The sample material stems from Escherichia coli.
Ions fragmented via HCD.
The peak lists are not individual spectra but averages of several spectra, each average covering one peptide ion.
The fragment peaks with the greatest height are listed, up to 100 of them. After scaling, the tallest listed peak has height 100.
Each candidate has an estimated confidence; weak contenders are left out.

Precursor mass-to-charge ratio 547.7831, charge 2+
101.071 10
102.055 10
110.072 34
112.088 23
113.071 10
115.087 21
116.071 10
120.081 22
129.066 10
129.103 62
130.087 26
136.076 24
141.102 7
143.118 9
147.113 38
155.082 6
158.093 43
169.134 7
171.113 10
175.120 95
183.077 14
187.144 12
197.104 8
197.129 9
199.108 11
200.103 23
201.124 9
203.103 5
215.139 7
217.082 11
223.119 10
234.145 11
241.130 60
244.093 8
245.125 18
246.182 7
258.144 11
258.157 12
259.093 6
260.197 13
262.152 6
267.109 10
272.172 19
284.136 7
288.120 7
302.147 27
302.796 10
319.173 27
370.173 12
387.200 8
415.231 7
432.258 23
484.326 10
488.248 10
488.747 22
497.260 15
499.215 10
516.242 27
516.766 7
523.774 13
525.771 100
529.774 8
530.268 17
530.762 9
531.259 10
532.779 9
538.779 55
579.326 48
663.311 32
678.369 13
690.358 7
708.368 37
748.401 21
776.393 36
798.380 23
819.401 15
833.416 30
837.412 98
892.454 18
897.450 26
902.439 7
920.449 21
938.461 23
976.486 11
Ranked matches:
* TREEFLGSR, 99%
Formula: C46H75N15O16
Cleavages seen: 8 of 8
Assignments:
y(7) 837.41
y(1) 175.12
b(2)-NH3 241.13
p-H2O++ 538.78
y(5) 579.33
y(1)-NH3 158.09
y(6) 708.37
b(6) 776.39
b(5) 663.31
b(7) 833.42
b(4) 516.24
y(3)-NH3 302.15
y(3) 319.17
y(4) 432.26
imm R-NH3 112.09
y(8)-NH3++ 488.75
imm F 120.08
b(8) 920.45
a(6) 748.40
a(8) 892.45
y(2)-NH3 245.13
y(8)++ 497.26
y(7)-H2O 819.40
b(2) 258.16
b(3)-NH3 370.17
y(8)-NH3 976.49
internal-LGS 258.14
a(4) 488.25
b(4)-NH3 499.22
imm E 102.06
internal-LG 171.11
internal-LG-CO 143.12
b(3) 387.20
b(8)-H2O 902.44
y(4)-NH3 415.23
y(6)-H2O 690.36
internal-EE 259.09
y(2) 262.15